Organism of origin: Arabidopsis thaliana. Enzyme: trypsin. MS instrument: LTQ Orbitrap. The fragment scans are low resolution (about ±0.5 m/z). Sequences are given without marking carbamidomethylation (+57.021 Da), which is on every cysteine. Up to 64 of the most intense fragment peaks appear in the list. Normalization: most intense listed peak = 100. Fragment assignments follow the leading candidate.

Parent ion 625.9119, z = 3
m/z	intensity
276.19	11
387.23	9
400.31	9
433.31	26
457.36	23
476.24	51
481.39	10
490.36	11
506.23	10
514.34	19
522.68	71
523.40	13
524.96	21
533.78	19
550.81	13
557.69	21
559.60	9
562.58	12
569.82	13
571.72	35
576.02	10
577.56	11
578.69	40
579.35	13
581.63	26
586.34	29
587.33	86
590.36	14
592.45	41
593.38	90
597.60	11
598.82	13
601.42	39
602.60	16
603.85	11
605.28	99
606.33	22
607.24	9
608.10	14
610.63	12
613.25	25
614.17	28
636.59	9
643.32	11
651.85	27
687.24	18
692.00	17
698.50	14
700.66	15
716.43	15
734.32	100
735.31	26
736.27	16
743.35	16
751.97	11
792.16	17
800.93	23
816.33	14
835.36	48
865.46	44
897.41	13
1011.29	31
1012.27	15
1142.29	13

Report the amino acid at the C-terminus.
K (lysine).

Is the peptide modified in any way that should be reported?
Yes; phosphorylation on S4.

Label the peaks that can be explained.
276.19  y2
476.24  y4
605.28  y5
734.32  y6
433.31  y7++
490.36  y8++
897.41  b7
1011.29  b8
571.72  b9++
700.66  b11++
800.93  b13++
387.23  y3-H2O
400.31  b7-H3PO4++
457.36  b8-H3PO4++
522.68  b9-H3PO4++
587.33  b10-H3PO4++
651.85  b11-H3PO4++
687.24  b12-H3PO4++
816.33  b14-H3PO4++
506.23  b8++ or b4-H2O
865.46  b14++ or y7
593.38  precursor-H3PO4+++
606.33  y5 isotope
735.31  y6 isotope
1012.27  b8 isotope

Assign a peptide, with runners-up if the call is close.
KDLS[Phospho]EDENMEEAEEK [very strong]

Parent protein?
LOW protein: zinc finger CCCH domain protein (MYN8.5, Q9LV05), residues 1114 to 1128; it is shared, with other genes numbering 3.

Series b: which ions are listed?
b7, b8, b9, b11 and b13.

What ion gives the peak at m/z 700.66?
Assignment for m/z 700.66: b11++, i.e. the first 11 residues (KDLSEDENMEE), charge 2+.